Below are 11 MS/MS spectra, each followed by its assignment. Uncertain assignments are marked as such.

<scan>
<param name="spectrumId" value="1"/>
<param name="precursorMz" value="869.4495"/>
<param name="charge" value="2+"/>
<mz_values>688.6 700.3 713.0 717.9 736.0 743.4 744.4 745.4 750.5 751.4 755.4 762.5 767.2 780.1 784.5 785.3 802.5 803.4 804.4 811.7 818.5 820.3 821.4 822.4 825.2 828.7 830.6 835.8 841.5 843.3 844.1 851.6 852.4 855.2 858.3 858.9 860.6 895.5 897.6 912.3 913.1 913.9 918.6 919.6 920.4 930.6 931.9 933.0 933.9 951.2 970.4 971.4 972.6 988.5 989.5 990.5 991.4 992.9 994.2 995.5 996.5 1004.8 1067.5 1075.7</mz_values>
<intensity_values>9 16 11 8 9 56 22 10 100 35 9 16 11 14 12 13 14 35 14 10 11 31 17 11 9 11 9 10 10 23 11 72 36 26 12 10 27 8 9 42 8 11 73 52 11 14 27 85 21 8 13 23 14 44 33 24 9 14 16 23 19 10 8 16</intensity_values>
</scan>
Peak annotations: 750.5 -> y8; 918.6 -> y10 +PA; 820.3 -> b8; 988.5 -> b10 +PA; 970.4 -> b10-H2O; 1067.5 -> b11-H2O; 860.6 -> prec-H2O^2; 751.4 -> y8 iso1; 919.6 -> y10 iso1
Best hit: GLTFENSAPAPPPGAVGR
Certainty: 90%
PTMs: none
Calculated monoisotopic mass: 1736.8846 Da
Precursor mass error: -0.1 ppm
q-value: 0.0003

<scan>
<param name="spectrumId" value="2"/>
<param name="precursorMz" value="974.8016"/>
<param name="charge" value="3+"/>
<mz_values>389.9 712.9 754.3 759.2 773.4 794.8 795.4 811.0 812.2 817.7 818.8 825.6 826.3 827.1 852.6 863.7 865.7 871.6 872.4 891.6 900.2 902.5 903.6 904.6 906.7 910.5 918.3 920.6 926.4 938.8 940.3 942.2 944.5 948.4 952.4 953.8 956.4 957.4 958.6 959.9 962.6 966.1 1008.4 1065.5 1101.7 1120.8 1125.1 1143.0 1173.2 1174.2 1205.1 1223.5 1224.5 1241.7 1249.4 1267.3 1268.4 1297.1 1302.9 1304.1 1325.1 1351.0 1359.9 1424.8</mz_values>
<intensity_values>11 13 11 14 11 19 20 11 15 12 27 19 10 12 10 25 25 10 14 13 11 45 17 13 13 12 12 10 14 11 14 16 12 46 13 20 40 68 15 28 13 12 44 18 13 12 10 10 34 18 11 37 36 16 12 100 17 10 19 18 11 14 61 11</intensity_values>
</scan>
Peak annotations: 918.3 -> y8; 794.8 -> y14^2; 1008.4 -> y18^2; 1065.5 -> y19^2 +L; 1173.2 -> y21^2 +DT; 1223.5 -> y22^2 +T; 1267.3 -> y23^2 +S; 1302.9 -> y24^2 +A; 1359.9 -> y25^2 +N; 959.9 -> b18^2; 902.5 -> y16^2 or b17^2
Best hit: GM(+15.99)NASTDTLVLSQPWSVNSSTSNEKPR
Certainty: 90%
PTMs: oxidation on M2
Calculated monoisotopic mass: 2921.3825 Da
Precursor mass error: +0.2 ppm
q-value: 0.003

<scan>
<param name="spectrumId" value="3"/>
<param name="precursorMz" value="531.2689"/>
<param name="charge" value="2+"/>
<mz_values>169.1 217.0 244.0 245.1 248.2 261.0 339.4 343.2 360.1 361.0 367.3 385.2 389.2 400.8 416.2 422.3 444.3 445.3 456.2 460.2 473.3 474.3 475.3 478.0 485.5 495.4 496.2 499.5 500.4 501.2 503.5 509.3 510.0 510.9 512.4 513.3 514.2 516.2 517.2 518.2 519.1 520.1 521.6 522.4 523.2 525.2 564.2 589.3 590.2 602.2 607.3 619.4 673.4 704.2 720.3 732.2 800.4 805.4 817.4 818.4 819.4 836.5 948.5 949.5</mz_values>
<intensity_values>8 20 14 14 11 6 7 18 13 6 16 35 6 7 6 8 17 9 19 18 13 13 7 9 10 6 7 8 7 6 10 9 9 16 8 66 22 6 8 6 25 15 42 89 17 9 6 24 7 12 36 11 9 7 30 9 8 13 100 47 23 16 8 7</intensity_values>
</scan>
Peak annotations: 261.0 -> y2 +NK; 389.2 -> y3 +Q; 460.2 -> y4 +A; 589.3 -> y5 +E; 817.4 -> y7 +DL; 948.5 -> y8 +M; 245.1 -> b2 +IM; 360.1 -> b3 +D; 473.3 -> b4 +L; 602.2 -> b5 +E; 673.4 -> b6 +A; 800.4 -> y7-NH3; 217.0 -> a2; 522.4 -> prec-H2O^2; 590.2 -> y5 iso1; 818.4 -> y7 iso1
Best hit: IMDLEAQNK
Certainty: 99%
PTMs: none
Calculated monoisotopic mass: 1060.5223 Da
Precursor mass error: +0.9 ppm
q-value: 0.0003

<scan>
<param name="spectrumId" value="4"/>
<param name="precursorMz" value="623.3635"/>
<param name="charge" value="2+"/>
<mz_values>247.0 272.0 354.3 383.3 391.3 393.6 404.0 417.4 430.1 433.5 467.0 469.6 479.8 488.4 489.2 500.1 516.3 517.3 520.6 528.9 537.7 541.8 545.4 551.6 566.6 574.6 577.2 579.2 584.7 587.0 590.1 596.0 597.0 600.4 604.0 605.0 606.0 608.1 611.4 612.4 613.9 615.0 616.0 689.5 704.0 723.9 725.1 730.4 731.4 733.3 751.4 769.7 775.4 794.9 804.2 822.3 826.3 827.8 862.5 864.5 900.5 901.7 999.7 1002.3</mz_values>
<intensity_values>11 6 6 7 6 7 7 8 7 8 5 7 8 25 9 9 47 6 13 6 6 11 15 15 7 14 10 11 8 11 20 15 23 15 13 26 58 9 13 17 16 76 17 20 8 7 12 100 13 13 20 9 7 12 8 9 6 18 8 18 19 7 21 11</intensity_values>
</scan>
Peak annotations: 730.4 -> y8; 900.5 -> y10 +GL; 999.7 -> y11 +V; 247.0 -> b2 +VF; 516.3 -> b5 +VGL; 488.4 -> a5; 517.3 -> b5 iso1; 731.4 -> y8 iso1
Best hit: VFVGLPTTGGVAK
Certainty: 90%
PTMs: none
Calculated monoisotopic mass: 1244.7129 Da
Precursor mass error: -0.3 ppm
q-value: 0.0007

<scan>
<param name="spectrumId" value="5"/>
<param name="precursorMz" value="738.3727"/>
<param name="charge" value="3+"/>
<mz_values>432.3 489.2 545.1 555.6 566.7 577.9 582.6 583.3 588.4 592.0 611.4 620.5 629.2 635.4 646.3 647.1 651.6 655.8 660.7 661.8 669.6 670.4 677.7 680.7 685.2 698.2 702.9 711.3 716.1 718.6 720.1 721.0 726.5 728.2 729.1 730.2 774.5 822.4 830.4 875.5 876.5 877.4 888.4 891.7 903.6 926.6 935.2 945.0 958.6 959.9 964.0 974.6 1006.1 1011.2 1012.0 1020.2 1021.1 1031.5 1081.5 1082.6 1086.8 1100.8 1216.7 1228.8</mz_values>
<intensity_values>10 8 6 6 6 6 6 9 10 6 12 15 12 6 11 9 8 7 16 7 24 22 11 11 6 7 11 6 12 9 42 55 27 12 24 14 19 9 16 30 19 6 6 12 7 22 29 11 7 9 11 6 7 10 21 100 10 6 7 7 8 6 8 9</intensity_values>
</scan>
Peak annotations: 432.3 -> y4; 875.5 -> y8; 974.6 -> y9 +V; 1031.5 -> y10 +G; 1081.5 -> b10; 592.0 -> b11^2 +T; 620.5 -> b12^2 +G; 720.1 -> b14^2 +VT; 891.7 -> b17^2 +NDL; 935.2 -> b18^2 +S; 1020.2 -> b20^2 +GI; 611.4 -> b12-H2O^2; 1011.2 -> b20-H2O^2; 774.5 -> y7 or y15^2; 876.5 -> y8 iso1
Best hit: AVC(+57.02)VVHNETATGVTNDLSGIR
Certainty: 99%
PTMs: carbamidomethylation on C3
Calculated monoisotopic mass: 2212.0906 Da
Precursor mass error: +2.5 ppm
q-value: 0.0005

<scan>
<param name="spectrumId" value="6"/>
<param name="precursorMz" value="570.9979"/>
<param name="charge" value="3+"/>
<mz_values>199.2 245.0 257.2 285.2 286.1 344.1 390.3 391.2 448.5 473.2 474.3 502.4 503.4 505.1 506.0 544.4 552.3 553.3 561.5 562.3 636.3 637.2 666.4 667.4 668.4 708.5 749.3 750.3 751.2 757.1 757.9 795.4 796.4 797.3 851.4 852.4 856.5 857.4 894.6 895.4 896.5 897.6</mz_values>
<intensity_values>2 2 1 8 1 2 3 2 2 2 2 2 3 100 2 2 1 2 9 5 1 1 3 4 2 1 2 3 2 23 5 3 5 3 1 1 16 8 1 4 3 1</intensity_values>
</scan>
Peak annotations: 757.1 -> y14^2; 505.1 -> y14^3; 503.4 -> b6-H2O
Best hit: VVPGPADKPTIVVQYK
Certainty: 90%
PTMs: none
Calculated monoisotopic mass: 1709.9716 Da
Precursor mass error: +0.2 ppm
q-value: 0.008

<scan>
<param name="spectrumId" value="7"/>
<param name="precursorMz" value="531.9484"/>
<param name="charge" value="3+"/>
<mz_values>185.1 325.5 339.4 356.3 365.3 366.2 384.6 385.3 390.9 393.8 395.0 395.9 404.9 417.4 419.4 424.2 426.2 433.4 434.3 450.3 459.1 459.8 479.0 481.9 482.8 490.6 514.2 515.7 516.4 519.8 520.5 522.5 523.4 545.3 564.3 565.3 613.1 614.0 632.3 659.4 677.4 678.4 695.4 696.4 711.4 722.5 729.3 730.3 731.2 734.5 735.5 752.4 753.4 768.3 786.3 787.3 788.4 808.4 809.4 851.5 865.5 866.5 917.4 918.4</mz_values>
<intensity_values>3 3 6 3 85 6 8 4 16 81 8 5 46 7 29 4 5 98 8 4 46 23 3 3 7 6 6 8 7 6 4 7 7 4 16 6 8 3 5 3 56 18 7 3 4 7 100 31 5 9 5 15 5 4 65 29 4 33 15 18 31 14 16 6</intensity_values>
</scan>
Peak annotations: 545.3 -> y5; 632.3 -> y6 +S; 729.3 -> y7 +P; 365.3 -> y7^2; 786.3 -> y8 +G; 393.8 -> y8^2; 917.4 -> y9 +M; 459.1 -> y9^2; 515.7 -> y10^2 +I; 564.3 -> b5; 677.4 -> b6 +I; 808.4 -> b7 +M; 404.9 -> b7^2; 865.5 -> b8 +G; 433.4 -> b8^2; 481.9 -> b9^2 +P; 768.3 -> y8-H2O; 659.4 -> b6-H2O; 678.4 -> b6 iso1; 730.3 -> y7 iso1; 787.3 -> y8 iso1; 809.4 -> b7 iso1; 866.5 -> b8 iso1; 918.4 -> y9 iso1
Best hit: LHTIVIMGPSDEGPK
Certainty: 99%
PTMs: none
Calculated monoisotopic mass: 1592.8232 Da
Precursor mass error: +0.1 ppm
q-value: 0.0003

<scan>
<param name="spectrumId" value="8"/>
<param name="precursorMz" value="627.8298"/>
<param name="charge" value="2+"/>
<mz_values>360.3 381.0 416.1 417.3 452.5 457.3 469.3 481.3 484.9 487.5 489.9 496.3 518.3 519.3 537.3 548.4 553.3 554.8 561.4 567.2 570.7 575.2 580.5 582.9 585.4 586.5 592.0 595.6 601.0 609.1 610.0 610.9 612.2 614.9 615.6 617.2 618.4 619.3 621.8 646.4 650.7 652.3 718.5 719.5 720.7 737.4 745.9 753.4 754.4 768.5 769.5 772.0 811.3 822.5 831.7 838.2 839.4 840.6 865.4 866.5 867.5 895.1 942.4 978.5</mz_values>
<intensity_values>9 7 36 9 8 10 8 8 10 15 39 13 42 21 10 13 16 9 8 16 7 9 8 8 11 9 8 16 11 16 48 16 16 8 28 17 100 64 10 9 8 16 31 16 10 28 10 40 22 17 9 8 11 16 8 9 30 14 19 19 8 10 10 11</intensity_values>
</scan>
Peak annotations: 360.3 -> y3 +NAR; 518.3 -> y5 +SA; 617.2 -> y6 +V; 718.5 -> y7 +T; 865.4 -> y8 +M(+15.99); 978.5 -> y9 +L; 489.9 -> y9^2; 537.3 -> b4; 737.4 -> b6 +TV; 618.4 -> prec-H2O^2; 719.5 -> y7 iso1
Best hit: LYLM(+15.99)TVSANAR
Certainty: 99%
PTMs: oxidation on M4
Calculated monoisotopic mass: 1253.6438 Da
Precursor mass error: +1.0 ppm
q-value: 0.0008

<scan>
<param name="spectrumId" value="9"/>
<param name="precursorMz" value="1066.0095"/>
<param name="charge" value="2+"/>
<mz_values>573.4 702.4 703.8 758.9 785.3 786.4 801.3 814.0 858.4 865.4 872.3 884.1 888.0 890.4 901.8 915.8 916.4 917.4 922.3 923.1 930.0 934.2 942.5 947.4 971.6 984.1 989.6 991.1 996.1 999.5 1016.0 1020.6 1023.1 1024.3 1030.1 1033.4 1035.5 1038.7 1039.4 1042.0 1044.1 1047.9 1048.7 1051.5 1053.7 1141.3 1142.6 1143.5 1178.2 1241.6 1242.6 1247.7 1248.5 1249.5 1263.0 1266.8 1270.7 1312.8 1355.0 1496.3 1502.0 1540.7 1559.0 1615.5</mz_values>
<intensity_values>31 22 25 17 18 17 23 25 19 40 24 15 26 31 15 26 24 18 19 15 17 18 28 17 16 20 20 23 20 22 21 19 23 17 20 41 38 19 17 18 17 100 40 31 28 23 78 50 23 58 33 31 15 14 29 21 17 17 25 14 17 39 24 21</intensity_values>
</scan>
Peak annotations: 573.4 -> y5; 702.4 -> y6 +E; 865.4 -> y7 +Y; 1142.6 -> y9 +NY; 1241.6 -> y10 +V; 1502.0 -> y12 +FL; 890.4 -> b9; 989.6 -> b10 +V; 1266.8 -> b12 +NY; 1559.0 -> b14 +YE; 872.3 -> b9-H2O; 971.6 -> b10-H2O; 1540.7 -> b14-H2O; 1143.5 -> y9 iso1; 1242.6 -> y10 iso1
Best hit: VATGGEDFLVNYYEGPPFR
Certainty: 99%
PTMs: none
Calculated monoisotopic mass: 2130.0058 Da
Precursor mass error: -0.6 ppm
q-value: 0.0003

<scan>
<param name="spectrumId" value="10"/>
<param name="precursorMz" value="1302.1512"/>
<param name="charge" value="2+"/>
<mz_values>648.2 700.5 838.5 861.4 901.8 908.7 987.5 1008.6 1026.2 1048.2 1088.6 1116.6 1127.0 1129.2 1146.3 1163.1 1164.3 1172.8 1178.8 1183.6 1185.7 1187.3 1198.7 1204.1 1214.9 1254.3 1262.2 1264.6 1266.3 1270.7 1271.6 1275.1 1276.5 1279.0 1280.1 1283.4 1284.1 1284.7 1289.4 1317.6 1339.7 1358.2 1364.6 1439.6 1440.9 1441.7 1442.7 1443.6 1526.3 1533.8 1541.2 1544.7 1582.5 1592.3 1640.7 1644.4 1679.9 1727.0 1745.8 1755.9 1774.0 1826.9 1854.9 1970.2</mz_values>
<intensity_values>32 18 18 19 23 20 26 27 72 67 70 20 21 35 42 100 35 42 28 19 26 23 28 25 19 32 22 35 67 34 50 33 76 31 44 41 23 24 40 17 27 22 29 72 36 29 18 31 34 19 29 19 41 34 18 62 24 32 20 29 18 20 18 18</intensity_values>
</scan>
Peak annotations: 648.2 -> y6; 908.7 -> y8 +LF; 1339.7 -> y13; 1440.9 -> y14 +T; 1264.6 -> b11; 861.4 -> b7-NH3; 1317.6 -> b12-H2O; 1441.7 -> y14 iso1
Best hit: NLNNMYQSVVTASTATLFM(+15.99)GGIVR
Certainty: 60%

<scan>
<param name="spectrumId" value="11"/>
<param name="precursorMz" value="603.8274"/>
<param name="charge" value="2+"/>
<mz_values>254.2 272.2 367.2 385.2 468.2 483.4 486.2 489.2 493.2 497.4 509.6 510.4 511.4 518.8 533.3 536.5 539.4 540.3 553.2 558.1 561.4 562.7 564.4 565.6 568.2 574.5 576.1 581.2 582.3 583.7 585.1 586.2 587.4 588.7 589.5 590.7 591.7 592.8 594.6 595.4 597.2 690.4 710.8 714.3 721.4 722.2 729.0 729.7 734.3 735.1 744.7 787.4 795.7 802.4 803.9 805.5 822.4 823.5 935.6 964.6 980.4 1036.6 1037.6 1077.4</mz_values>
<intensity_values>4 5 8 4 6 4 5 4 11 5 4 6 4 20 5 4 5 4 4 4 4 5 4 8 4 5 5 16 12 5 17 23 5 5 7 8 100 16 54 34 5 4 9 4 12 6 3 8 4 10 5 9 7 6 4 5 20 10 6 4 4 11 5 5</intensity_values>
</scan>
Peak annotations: 493.2 -> y4; 721.4 -> y6 +LD; 822.4 -> y7 +T; 935.6 -> y8 +I; 1036.6 -> y9 +T; 518.8 -> y9^2; 272.2 -> b3 +AVT; 385.2 -> b4 +I; 486.2 -> b5 +T; 714.3 -> b7 +LD; 805.5 -> y7-NH3; 254.2 -> b3-H2O; 367.2 -> b4-H2O; 594.6 -> prec-H2O^2; 722.2 -> y6 iso1; 823.5 -> y7 iso1; 1037.6 -> y9 iso1
Best hit: AVTITLDNGFR
Certainty: 99%
PTMs: none
Calculated monoisotopic mass: 1205.6404 Da
Precursor mass error: -0.2 ppm
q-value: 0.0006

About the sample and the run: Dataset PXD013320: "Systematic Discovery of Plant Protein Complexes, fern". This sample is of Ceratopteris richardii origin. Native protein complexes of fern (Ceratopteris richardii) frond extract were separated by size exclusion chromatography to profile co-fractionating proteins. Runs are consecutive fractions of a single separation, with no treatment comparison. Digested with trypsin. Mass spectrometer used: Orbitrap Fusion. Fragment tolerance: 0.5 m/z.